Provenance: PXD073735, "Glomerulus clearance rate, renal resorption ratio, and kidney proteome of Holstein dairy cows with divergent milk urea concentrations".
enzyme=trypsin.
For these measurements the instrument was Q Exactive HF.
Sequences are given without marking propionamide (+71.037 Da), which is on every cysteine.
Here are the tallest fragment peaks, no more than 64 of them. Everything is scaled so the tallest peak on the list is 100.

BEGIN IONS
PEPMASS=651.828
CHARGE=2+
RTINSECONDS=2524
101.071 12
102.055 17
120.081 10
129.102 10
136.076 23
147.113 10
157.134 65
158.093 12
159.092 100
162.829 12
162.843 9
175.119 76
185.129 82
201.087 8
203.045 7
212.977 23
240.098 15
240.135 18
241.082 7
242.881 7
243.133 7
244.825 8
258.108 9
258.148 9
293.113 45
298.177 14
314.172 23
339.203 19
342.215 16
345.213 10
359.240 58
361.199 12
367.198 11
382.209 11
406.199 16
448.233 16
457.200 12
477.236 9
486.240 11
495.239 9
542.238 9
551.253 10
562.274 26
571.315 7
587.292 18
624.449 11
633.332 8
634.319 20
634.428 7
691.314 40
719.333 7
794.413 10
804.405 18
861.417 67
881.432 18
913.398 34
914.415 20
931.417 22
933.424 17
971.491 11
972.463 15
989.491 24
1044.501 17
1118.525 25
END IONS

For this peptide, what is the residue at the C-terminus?
That is arginine (R).

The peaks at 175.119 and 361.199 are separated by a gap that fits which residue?
Difference 186.080, in line with tryptophan (W) (residue mass 186.079).

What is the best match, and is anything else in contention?
LAEQGLENSWR
Certainty: high, 99%

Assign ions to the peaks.
175.119 [y1+ +R] | 361.199 [y2+ +W] | 448.233 [y3+ +S] | 562.274 [y4+ +N] | 691.314 [y5+ +E] | 804.405 [y6+ +L] | 861.417 [y7+ +G] | 989.491 [y8+ +Q] | 495.239 [y8++] | 1118.525 [y9+ +E] | 185.129 [b2+ +LA] | 314.172 [b3+ +E] | 158.093 [y1-NH3+] | 972.463 [y8-NH3+] | 486.240 [y8-H2O++] | 551.253 [y9-NH3++] | 157.134 [a2+] | 201.087 [int AE] | 240.098 [int EQ-H2O] | 243.133 [int LE] | 258.108 [int EQ] | 101.071 [immonium Q] | 102.055 [immonium E] | 159.092 [immonium W]

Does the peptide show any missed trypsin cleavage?
It has none.